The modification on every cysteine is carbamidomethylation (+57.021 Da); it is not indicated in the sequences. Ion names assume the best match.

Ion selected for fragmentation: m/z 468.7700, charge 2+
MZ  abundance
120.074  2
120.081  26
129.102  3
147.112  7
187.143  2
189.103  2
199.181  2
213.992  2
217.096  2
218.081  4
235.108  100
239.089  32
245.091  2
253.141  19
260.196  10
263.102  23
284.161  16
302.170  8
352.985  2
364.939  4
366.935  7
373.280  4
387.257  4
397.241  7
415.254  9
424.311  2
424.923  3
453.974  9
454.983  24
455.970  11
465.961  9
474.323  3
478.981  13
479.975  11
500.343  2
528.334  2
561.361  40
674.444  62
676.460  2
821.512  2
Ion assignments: 147.112 y1 +K | 260.196 y2 +I | 373.280 y3 +L | 474.323 y4 +T | 561.361 y5 +S | 674.444 y6 +L | 821.512 y7 +F | 263.102 b2 +N(deam)F | 129.102 y1-H2O | 245.091 b2-H2O | 235.108 a2 | 284.161 internal LST-H2O | 302.170 internal LST | 415.254 internal LSTL | 120.081 immonium F
Potential peptides:
* N(deam)FLSTLIK, probability 90%
PTMs: deamidation on N1 | Molecular formula: C44H73N9O13 | Share of listed intensity explained: 64% | Bond coverage: 7 of 7 | Taxon: Homo sapiens | Neutral mass: 935.525 Da

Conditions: This sample is of Homo sapiens origin. Digestion protease: trypsin. Acquired with HCD fragmentation.